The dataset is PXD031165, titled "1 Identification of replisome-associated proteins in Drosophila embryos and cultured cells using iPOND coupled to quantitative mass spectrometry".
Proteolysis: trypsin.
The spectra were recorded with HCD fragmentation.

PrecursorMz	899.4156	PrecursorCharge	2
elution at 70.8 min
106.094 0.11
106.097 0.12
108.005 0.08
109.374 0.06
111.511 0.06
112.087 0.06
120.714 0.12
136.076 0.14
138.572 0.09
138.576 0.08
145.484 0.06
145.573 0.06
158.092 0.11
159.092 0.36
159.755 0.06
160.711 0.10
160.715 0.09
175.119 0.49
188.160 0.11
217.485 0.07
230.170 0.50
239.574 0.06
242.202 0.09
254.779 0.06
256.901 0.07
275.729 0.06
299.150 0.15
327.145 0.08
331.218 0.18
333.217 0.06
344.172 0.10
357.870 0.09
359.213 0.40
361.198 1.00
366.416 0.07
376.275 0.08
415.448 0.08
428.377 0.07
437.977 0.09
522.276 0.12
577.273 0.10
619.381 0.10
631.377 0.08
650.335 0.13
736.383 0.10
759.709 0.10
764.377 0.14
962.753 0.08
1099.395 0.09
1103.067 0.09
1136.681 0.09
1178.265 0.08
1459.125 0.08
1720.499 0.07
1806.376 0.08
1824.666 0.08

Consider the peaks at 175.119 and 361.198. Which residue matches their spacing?
Gap of 186.079 observed, consistent with residue mass 186.079 for tryptophan (W).

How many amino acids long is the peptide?
Number of residues: 14.

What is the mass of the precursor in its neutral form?
Using (m/z − 1.00728) × 2, the mass is 1796.817 Da.

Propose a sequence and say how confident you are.
[TMT6plex]-EYAGNLGDGDTDWR
Probability correct: 99%
Alternative assignments: n/a

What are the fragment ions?
175.119 y1; 361.198 y2; 577.273 y4; 359.213 b1; 522.276 b2; 650.335 b4; 764.377 b5; 158.092 y1-NH3; 344.172 y2-NH3; 331.218 a1; 736.383 a5; 112.087 immonium R-NH3; 136.076 immonium Y; 159.092 immonium W; 230.170 whole tag

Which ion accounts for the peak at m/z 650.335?
You are looking at b4 at m/z 650.335, which corresponds to the first 4 residues (EYAG), charge 1+.

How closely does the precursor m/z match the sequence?
The error is -0.1 ppm relative to the theoretical m/z of 899.4157.

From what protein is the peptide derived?
LD41978p (Dmel\CG11964, Q9VHJ7), residues 554 to 567.